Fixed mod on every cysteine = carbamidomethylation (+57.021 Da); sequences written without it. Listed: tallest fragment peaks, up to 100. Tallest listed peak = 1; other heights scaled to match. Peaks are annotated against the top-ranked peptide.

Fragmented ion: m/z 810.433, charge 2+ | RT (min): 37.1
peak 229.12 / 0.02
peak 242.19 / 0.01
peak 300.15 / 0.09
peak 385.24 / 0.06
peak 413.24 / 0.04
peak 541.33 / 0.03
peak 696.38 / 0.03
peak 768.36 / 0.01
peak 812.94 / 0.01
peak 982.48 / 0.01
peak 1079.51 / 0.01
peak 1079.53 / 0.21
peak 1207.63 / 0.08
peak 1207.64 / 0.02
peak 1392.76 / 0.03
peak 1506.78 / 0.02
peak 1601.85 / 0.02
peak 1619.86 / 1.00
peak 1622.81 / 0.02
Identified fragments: b2 229.12, b3 300.15, a4 385.24, b4 413.24, b5 541.33, y12 2+ 696.38, y6 768.36, y8 982.48, y9 1079.53, y10 1207.63, y13 1506.78, precursor 1619.86
Plausible peptides:
1) IDAIKPTLTYEEAR (secure)
Theoretical neutral mass: 1618.8566 Da | Backbone bonds with an ion: 7 of 13 | Organism: Caulobacter vibrioides | Termini: one end was not made by the enzyme | Order not fixed by the main ion series: T7-L8, T9-R14

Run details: Sample: Caulobacter vibrioides NA1000. Protein digestion was performed with trypsin. Instrument for these spectra: timsTOF Pro.